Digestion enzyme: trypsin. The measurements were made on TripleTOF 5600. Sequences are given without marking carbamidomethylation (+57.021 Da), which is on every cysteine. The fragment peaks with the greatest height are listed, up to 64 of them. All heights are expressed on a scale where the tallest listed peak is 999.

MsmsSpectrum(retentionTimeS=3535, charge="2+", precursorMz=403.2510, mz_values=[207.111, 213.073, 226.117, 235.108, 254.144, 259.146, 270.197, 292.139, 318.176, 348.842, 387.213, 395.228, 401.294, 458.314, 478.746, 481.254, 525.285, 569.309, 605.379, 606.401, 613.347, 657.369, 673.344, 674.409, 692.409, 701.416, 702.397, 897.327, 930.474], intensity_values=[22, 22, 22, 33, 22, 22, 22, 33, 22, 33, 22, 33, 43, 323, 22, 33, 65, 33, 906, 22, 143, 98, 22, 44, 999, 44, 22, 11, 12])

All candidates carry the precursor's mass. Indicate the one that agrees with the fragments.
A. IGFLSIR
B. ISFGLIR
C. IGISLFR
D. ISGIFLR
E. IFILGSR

ISFGLIR, choice B. Count the b and y ions that match: 2 for A, 4 for B, 1 for C, 2 for D and 1 for E.

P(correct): 98%
Ion assignments: y6 (692.409), y5 (605.379), y4 (458.314), y6-H2O (674.409), y3 (401.294), int(SF) (235.108), int(SF-CO) (207.111)